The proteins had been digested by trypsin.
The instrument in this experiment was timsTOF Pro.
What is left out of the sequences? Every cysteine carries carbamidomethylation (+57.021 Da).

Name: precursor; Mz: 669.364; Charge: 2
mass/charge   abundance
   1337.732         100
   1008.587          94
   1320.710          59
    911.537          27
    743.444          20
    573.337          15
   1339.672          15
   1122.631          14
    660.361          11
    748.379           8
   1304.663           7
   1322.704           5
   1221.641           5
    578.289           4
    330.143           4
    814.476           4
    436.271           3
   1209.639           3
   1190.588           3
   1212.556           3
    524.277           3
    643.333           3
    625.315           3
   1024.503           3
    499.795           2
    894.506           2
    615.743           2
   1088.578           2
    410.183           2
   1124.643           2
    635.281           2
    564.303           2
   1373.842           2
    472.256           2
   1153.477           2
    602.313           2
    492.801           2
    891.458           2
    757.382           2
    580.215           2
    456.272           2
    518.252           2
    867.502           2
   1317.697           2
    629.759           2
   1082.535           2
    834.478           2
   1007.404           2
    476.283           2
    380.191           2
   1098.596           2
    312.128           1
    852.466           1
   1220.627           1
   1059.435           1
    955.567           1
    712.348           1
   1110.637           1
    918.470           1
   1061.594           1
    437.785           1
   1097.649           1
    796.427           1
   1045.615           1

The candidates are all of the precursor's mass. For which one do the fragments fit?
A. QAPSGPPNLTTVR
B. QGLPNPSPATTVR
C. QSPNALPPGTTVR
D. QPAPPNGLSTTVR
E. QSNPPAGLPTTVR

Option E, QSNPPAGLPTTVR.

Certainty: very strong, 99%
Peak labels: 312.128 = b3-H2O+, 330.143 = b3+, 380.191 = internal NPPA, 456.272 = y9++, 476.283 = y4+, 573.337 = y5+, 635.281 = b7-NH3+, 660.361 = precursor-H2O++, 743.444 = y7+, 814.476 = y8+, 894.506 = y9-NH3+, 911.537 = y9+, 1008.587 = y10+, 1122.631 = y11+